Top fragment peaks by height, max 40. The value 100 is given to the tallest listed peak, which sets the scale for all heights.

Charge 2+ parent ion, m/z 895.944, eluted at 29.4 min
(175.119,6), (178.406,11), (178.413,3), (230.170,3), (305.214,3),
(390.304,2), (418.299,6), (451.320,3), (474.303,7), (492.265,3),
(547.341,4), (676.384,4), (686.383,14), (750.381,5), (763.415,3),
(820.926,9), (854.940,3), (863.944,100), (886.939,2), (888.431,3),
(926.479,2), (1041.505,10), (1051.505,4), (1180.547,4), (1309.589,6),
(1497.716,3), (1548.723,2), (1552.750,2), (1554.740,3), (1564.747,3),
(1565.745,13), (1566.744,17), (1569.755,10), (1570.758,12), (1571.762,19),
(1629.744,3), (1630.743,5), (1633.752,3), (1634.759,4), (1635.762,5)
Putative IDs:
* [TMTpro]-LEESYDM[Oxidation]ESVLR (confident)
Modified residues: a TMTpro tag on the N-terminus and oxidation on M7
Molecular formula: C70[13C]7H124N16[15N]2O28S
Share of listed intensity explained: 56%
Bonds covered: 8 of 11
Protein's organism: Homo sapiens
Order not shown by the fragments: M7-E8, S9-L11
Identified fragments: 175.119 is y1, 474.303 is y4, 750.381 is y6, 418.299 is b1, 547.341 is b2, 676.384 is b3, 763.415 is b4, 926.479 is b5, 1041.505 is b6, 686.383 is y6-CH4SO, 1051.505 is y9-CH4SO, 1180.547 is y10-CH4SO, 1309.589 is y11-CH4SO, 390.304 is a1, 863.944 is prec-CH4SO++, 886.939 is prec-H2O++, 305.214 is cleaved tag

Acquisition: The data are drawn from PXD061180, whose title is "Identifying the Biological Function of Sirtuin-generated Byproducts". organism=Homo sapiens. Sample details: strain: HCT116; material: cell lysate; extract: soluble fraction after 48-58 °C heat gradient; multiplexed treatments: water control, O-acetyl-ADP-ribose, ADP-ribose, nicotinamide, NAD, AMP (1 mM each). Cleaved with trypsin. The instrument was Orbitrap Fusion Lumos, and the fragmentation method was HCD.